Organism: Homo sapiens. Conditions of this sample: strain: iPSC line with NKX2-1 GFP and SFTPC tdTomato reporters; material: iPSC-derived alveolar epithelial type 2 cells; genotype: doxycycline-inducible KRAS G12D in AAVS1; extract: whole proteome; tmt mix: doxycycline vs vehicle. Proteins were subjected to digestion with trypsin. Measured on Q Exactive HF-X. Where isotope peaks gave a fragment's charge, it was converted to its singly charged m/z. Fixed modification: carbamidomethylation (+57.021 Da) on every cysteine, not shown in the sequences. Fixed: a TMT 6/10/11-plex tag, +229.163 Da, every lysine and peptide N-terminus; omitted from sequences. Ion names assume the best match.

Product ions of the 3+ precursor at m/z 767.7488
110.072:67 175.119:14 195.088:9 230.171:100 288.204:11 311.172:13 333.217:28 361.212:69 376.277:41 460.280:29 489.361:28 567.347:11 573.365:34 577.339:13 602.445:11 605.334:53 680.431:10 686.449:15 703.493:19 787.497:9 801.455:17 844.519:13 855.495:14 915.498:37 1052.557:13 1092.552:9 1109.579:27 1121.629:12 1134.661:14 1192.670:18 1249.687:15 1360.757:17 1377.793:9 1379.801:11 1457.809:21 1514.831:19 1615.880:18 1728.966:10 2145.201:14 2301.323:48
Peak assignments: {"H immonium": 110.07, "HG internal": 195.09, "tag ion": 230.17, "PVN internal": 311.17, "a1": 333.22, "b1": 361.21, "y1": 376.28, "y2": 489.36, "a3": 577.34, "y3": 602.45, "b3": 605.33, "y4": 703.49, "b5": 801.46, "b6": 915.50, "b7": 1052.56, "b8-NH3": 1092.55, "b8": 1109.58, "y8": 1121.63, "y9": 1192.67, "y10": 1249.69}
ID: MPFPVNHGASSEDTLLK [99%]
Formula: C97[13C]8H167N23[15N]2O30S; Neutral mass: 2300.225 Da; Stretches of unproven order: P2-F3, P4-V5, S10-D13